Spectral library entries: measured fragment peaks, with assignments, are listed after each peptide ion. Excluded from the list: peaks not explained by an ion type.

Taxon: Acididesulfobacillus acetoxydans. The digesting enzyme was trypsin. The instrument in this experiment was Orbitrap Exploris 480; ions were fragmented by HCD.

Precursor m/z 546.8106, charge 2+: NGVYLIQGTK
129.1029; 459 "y1-H2O"
130.0865; 75 "y1-NH3"
136.0764; 231 "imm Y"
144.0774; 109 "a2"
147.1136; 153 "y1"
172.0726; 528 "b2"
243.1446; 46 "a3"
249.1599; 52 "internal-YL-CO"
254.1156; 109 "b3-NH3"
271.1419; 399 "b3"
277.1544; 67 "internal-YL"
305.1826; 148 "y3"
415.2327; 62 "y4-H2O"
416.2165; 89 "y4-NH3"
433.2440; 176 "y4"
537.8014; 42 "parent-H2O(2+)"
659.4109; 299 "y6"
822.4766; 999 "y7"
921.5398; 105 "y8"
978.5558; 58 "y9"
Confidence in the match: near certain, 99%

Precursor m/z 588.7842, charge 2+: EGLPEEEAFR
102.0561; 97 "a1"
169.0630; 87 "b2-H2O"
175.1200; 200 "y1"
187.0720; 327 "b2"
393.2303; 62 "y3"
430.2027; 66 "y7-H2O(2+)"
439.2071; 749 "y7(2+)"
495.7543; 61 "y8(2+)"
522.2742; 127 "y4"
651.3094; 345 "y5"
780.3510; 277 "y6"
877.4083; 999 "y7"
Confidence in the match: near certain, 99%

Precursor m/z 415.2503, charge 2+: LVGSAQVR
101.0718; 31 "imm Q"
112.0877; 16 "imm R-NH3"
158.0935; 16 "y1-NH3"
175.1200; 121 "y1"
185.1659; 462 "a2"
213.1614; 72 "b2"
257.1630; 15 "y2-NH3"
344.1584; 20 "internal-GSAQ"
473.2847; 40 "y4"
560.3230; 51 "y5"
599.3302; 30 "y6-H2O"
600.3151; 22 "y6-NH3"
617.3398; 999 "y6"
716.4082; 204 "y7"
Confidence in the match: near certain, 99%

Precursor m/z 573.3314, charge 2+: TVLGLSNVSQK
101.0718; 44 "imm Q"
129.1031; 277 "y1-H2O"
143.1190; 39 "internal-LG-CO"
147.1138; 86 "y1"
171.1142; 48 "internal-LG"
173.1295; 999 "a2"
183.1155; 30 "b2-H2O"
201.1245; 531 "b2"
258.1486; 38 "y2-NH3"
275.1767; 29 "y2"
362.2075; 150 "y3"
461.2707; 40 "y4"
473.2686; 623 "y9(2+)"
564.3183; 35 "parent-H2O(2+)"
575.3177; 63 "y5"
662.3488; 271 "y6"
775.4370; 160 "y7"
815.4280; 43 "y8-NH3"
832.4569; 579 "y8"
927.5376; 47 "y9-H2O"
928.5250; 33 "y9-NH3"
945.5389; 883 "y9"
Confidence in the match: near certain, 99%

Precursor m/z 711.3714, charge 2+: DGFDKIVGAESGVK
102.0558; 29 "imm E"
120.0815; 381 "imm F"
129.1029; 559 "y1-H2O"
130.0869; 108 "y1-NH3"
147.1136; 257 "y1"
173.0568; 37 "b2"
244.1305; 254 "internal-DK"
246.1816; 52 "y2"
263.1043; 47 "internal-FD"
302.1137; 32 "b3-H2O"
303.2034; 84 "y3"
320.1265; 102 "b3"
357.2155; 31 "internal-DKI"
390.2372; 201 "y4"
417.1419; 33 "b4-H2O"
435.1524; 231 "b4"
494.2975; 155 "y10(2+)"
519.2831; 71 "y5"
545.2335; 60 "b5-H2O"
551.8137; 97 "y11(2+)"
563.2466; 142 "b5"
590.3204; 57 "y6"
625.3444; 40 "y12(2+)"
644.8546; 26 "y13-H2O(2+)"
647.3389; 670 "y7"
653.8564; 295 "y13(2+)"
658.3223; 147 "b6-H2O"
676.3332; 347 "b6"
702.3647; 227 "parent-H2O(2+)"
728.3973; 25 "y8-H2O"
746.4076; 999 "y8"
775.4041; 220 "b7"
832.4122; 44 "b8"
841.4793; 35 "y9-H2O"
859.4932; 732 "y9"
903.4550; 58 "b9"
987.5916; 194 "y10"
1032.4962; 58 "b10"
1102.6139; 162 "y11"
1176.5670; 104 "b12"
1275.6237; 48 "b13"
Confidence in the match: near certain, 99%

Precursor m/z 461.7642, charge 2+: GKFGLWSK
120.0814; 416 "imm F"
129.1028; 999 "y1-H2O"
130.0874; 58 "y1-NH3"
147.1140; 79 "y1"
159.0924; 169 "imm W"
169.0986; 50 "b2-NH3"
171.1132; 42 "internal-GL"
177.1031; 40 "internal-FG-CO"
186.1245; 220 "b2"
205.0978; 36 "internal-FG"
216.1378; 24 "y2-H2O"
234.1446; 112 "y2"
315.1812; 36 "b3-H2O"
318.1849; 59 "internal-FGL"
333.1974; 51 "b3"
357.1957; 22 "internal-GLW"
420.2263; 140 "y3"
433.2533; 47 "y7(2+)"
444.2287; 37 "internal-GLWS"
504.2610; 47 "internal-FGLW"
590.3311; 174 "y5"
737.4009; 564 "y6"
Confidence in the match: near certain, 99%